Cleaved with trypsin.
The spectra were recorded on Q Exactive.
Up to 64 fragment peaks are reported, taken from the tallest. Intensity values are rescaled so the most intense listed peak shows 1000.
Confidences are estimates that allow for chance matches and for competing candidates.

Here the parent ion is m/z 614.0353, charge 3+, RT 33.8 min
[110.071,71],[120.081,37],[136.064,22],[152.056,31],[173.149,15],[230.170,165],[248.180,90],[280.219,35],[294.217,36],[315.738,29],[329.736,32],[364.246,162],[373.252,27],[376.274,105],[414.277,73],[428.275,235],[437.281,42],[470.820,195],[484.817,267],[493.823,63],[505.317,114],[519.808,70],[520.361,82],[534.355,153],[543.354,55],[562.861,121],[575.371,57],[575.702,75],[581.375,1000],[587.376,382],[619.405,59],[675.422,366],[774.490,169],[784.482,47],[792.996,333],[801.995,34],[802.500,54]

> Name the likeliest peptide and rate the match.
[TMT6plex]-K[TMT6plex]AS[Phospho]QLVGIEK[TMT6plex]
Assignment confidence: 0.99

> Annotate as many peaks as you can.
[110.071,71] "unknown",[120.081,37] "unknown",[136.064,22] "unknown",[152.056,31] "unknown",[173.149,15] "unknown",[230.170,165] "whole tag",[248.180,90] "unknown",[280.219,35] "unknown",[294.217,36] "b1(2+)",[315.738,29] "unknown",[329.736,32] "b2(2+)",[364.246,162] "b3-98(2+)",[373.252,27] "unknown",[376.274,105] "y1",[414.277,73] "unknown",[428.275,235] "b4-98(2+)",[437.281,42] "unknown",[470.820,195] "unknown",[484.817,267] "b5-98(2+)",[493.823,63] "unknown",[505.317,114] "y2",[519.808,70] "unknown",[520.361,82] "unknown",[534.355,153] "b6-98(2+)",[543.354,55] "unknown",[562.861,121] "b7-98(2+)",[575.371,57] "unknown",[575.702,75] "unknown",[581.375,1000] "p-98(3+)",[587.376,382] "unknown",[619.405,59] "b8-98(2+)",[675.422,366] "y4",[774.490,169] "y5",[784.482,47] "unknown",[792.996,333] "unknown",[801.995,34] "unknown",[802.500,54] "unknown"

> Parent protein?
Ubiquitin-conjugating enzyme E2 T (UBE2T, Q9NPD8), residues 182 to 191.

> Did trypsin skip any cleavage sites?
Count: 1. Location: after K1.

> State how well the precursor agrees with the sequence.
The error is +0.1 ppm, given a calculated m/z of 614.0353.